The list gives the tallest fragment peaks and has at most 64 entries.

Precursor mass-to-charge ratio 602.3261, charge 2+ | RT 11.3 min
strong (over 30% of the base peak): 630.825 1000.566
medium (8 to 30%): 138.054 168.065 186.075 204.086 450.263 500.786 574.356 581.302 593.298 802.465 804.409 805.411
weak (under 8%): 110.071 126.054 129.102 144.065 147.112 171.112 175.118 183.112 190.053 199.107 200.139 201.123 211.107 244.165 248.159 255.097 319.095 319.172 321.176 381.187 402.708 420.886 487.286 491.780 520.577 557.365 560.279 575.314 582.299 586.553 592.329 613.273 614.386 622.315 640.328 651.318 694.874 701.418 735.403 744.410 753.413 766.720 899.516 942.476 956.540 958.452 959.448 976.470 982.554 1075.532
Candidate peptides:
1) TPTSGPVITK + O-linked sugar of composition HexNAc1 (+203.079 Da) (site open) (fairly high, 90%)
Precursor neutral mass: 1202.638 Da
Fragment matches:
  129.102 y1-18
  138.054 HexNAc fragment
  144.065 HexNAc fragment
  147.112 y1
  168.065 HexNAc-2H2O
  171.112 a2
  186.075 HexNAc-H2O
  199.107 b2
  204.086 HexNAc
  248.159 y2
  450.263 y9^2
  500.786 Y0^2
  557.365 y5
  614.386 y6
  622.315 b7-18
  640.328 b7
  701.418 y7
  735.403 b8-18
  753.413 b8
  802.465 y8
  899.516 y9
  1000.566 Y0

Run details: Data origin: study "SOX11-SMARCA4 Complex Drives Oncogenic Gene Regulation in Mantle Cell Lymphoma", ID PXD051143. The sample derives from Homo sapiens. Conditions of this sample: strain: JVM2; material: nuclear protein extract; genotype: BioID2-SOX11 fusion; treatment: doxycycline 0.1 ug/mL and biotin 50 uM; time: 24 h; extract: streptavidin pull-down of biotinylated proteins. Protease used: trypsin. Data were collected with HCD fragmentation on Orbitrap Fusion Lumos.